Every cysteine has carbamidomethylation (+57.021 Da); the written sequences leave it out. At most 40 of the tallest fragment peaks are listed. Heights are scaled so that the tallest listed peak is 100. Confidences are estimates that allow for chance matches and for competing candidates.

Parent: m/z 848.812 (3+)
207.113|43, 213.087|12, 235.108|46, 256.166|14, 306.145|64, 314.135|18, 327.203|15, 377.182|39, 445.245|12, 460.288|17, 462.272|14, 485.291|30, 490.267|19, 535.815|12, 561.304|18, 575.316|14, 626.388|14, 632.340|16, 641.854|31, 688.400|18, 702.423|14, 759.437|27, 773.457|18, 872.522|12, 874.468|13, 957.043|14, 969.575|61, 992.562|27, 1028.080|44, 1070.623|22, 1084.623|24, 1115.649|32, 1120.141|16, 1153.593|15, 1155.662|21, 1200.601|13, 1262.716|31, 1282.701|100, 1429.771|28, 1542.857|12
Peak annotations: [(460.288, "y4"), (575.316, "y5 +D"), (688.400, "y6 +L"), (759.437, "y7 +A"), (872.522, "y8 +L"), (969.575, "y9 +P"), (485.291, "y9++"), (1070.623, "y10 +T"), (535.815, "y10++"), (1282.701, "y12 +PD"), (641.854, "y12++"), (1429.771, "y13 +F"), (1542.857, "y14 +L"), (957.043, "y17++ +LEK"), (992.562, "y18++ +A"), (1028.080, "y19++ +A"), (1084.623, "y20++ +L"), (1120.141, "y21++ +A"), (1155.662, "y22++ +A"), (235.108, "b2 +AY"), (306.145, "b3 +A"), (377.182, "b4 +A"), (490.267, "b5 +L"), (561.304, "b6 +A"), (632.340, "b7 +A"), (874.468, "b9 +LE"), (1115.649, "b11 +KL"), (1262.716, "b12 +F"), (207.113, "a2"), (462.272, "a5"), (213.087, "internal PD"), (256.166, "internal AAL"), (314.135, "internal PDT"), (327.203, "internal AALA")]
Best hit: AYAALAALEKLFPDTPLALDANKK (secure, 99%)
Calculated monoisotopic mass: 2543.3999 Da
Matched intensity: 92%
From protein: Interleukin enhancer-binding factor 3 (ILF3, Q12906)
Species: Homo sapiens
Observed mass: 2543.414 Da
Residues the ladder does not order: A1-Y2, L8-E9, P13-D14, A21-K24

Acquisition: The biological material was derived from Homo sapiens. The sample: strain: HEK293T; material: cells; treatment: MAGED2 R446C bait; genotype: MAGED2 R446C. The protease here was trypsin. Spectra were acquired by HCD fragmentation.